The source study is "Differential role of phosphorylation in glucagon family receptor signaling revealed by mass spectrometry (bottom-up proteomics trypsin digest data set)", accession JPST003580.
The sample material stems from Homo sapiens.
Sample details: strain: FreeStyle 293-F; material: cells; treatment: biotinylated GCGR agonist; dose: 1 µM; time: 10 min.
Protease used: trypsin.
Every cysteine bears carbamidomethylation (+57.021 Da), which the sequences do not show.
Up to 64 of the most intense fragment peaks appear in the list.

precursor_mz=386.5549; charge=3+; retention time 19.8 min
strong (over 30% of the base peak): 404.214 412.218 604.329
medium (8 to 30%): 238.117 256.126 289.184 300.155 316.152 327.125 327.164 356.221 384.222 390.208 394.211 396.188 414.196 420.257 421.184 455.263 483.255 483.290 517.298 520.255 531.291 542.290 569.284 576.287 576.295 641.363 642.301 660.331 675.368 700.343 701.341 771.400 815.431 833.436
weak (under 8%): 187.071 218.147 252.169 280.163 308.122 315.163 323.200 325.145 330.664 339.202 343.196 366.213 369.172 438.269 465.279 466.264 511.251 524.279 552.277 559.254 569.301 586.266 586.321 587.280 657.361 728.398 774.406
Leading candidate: VKPSAASIDAAK
Reliability: almost certain
PTMs: none
Elemental formula: C50H88N14O17
Calculated monoisotopic mass: 1156.6452 Da
Precursor error: -2.0 ppm
Matched intensity: 48%
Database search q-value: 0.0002
Protein: Streptavidin (P22629)
Position in protein: 157-168
Protein's organism: Streptomyces avidinii
Order taken from the database: V1-P3, S4-A5, A11-K12
Fragment matches: 404.214 [y4], 604.329 [y6], 517.298 [y5], 327.164 [PSAA internal], 289.184 [y3], 316.152 [SID internal], 414.196 [PSAAS internal], 675.368 [y7], 833.436 [y9], 384.222 [KPSA internal], 300.155 [IDA internal], 641.363 [b7], 815.431 [y9-H2O], 483.290 [b5], 657.361 [y7-H2O], 218.147 [y2], 465.279 [b5-H2O], 586.321 [y6-H2O], 466.264 [b5-NH3], 728.398 [y8-H2O], 343.196 [AASI internal]